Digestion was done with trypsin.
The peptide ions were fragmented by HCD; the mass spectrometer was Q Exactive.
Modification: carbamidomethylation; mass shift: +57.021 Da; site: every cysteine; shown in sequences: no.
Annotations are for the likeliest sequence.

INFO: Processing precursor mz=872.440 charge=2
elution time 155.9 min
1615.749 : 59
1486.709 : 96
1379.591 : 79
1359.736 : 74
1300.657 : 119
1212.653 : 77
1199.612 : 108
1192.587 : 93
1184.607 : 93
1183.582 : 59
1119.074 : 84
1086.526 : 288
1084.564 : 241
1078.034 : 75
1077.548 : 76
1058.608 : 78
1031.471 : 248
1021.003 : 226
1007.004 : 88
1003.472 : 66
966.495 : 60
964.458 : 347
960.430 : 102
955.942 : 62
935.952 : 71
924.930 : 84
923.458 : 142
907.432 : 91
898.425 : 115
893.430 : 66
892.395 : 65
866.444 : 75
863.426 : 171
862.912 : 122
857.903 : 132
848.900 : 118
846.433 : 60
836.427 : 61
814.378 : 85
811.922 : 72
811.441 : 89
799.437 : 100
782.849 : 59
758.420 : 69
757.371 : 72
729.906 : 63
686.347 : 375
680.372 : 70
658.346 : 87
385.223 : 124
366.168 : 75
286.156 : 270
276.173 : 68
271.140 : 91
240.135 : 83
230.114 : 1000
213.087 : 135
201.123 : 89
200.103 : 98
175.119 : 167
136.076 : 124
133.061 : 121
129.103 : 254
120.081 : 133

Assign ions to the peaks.
175.119 y1 +R
836.427 y7
923.458 y8 +S
1086.526 y9 +Y
1199.612 y10 +I
1300.657 y11 +T
686.347 y12++ +A
1486.709 y13 +D
1615.749 y14 +E
658.346 b6
240.135 b2-H2O
863.426 precursor-H2O++
120.081 F immonium
136.076 Y immonium

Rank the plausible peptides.
KEDATIYSEVFATNR [fairly confident, 90%]

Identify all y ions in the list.
y1, y7, y8, y9, y10, y11, y12, y13 and y14.

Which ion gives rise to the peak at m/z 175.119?
The ion y1 accounts for m/z 175.119: the last residue (R), charge 1+.

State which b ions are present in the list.
b6.